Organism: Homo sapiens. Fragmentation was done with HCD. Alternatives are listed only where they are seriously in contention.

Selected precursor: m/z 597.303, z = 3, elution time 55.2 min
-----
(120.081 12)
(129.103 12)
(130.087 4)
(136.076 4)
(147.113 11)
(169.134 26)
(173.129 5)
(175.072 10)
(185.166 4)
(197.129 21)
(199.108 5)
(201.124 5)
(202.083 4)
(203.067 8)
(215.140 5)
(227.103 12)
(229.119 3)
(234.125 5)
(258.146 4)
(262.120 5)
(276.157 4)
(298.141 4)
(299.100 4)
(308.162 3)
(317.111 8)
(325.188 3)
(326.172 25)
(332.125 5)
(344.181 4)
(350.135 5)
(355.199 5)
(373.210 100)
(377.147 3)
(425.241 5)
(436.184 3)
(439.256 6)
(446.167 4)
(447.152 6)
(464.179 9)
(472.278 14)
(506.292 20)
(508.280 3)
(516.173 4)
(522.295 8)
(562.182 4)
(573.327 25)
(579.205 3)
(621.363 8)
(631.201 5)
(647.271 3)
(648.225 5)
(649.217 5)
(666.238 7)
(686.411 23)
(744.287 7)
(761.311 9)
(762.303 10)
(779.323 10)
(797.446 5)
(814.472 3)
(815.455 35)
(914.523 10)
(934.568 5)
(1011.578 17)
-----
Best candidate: DSNFDSLPVQ(+0.98)ITVPEK
Certainty: 99%
PTMs: deamidation on Q10
Calculated monoisotopic mass: 1788.8782 Da
Explained intensity: 89%
Bonds covered: 14 of 15
Source protein: Disintegrin and metalloproteinase domain-containing protein 2 (ADAM2, Q99965)
Residues: 17-32
Species: Homo sapiens
Labelled peaks:
y3: 373.210
y7: 815.455
internal PV-CO: 169.134
internal PVQ(+0.98): 326.172
y5: 573.327
y6: 686.411
internal PV: 197.129
y9^2: 506.292
y9: 1011.578
y4: 472.278
immonium F: 120.081
internal PE: 227.103
y1-H2O: 129.103
y1: 147.113
b7: 779.323
y8: 914.523
a2: 175.072
b7-NH3: 762.303
b4: 464.179
b7-H2O: 761.311
b2: 203.067
b3: 317.111
b6: 666.238
b4-NH3: 447.152
internal LPVQ(+0.98): 439.256
internal SL: 201.124
b6-H2O: 648.225
internal PE-CO: 199.108
internal FDS-H2O: 332.125
internal FDS: 350.135
y7-H2O: 797.446
internal NF: 262.120
y3-H2O: 355.199
b6-NH3: 649.217
internal IT: 215.140
internal NF-CO: 234.125
internal SL-CO: 173.129
b3-H2O: 299.100
internal SN: 202.083
y2: 276.157
b4-H2O: 446.167
y1-NH3: 130.087
y2-H2O: 258.146
internal Q(+0.98)IT: 344.181
b5-NH3: 562.182
b5: 579.205
a4: 436.184
internal NFD: 377.147
internal VQ(+0.98): 229.119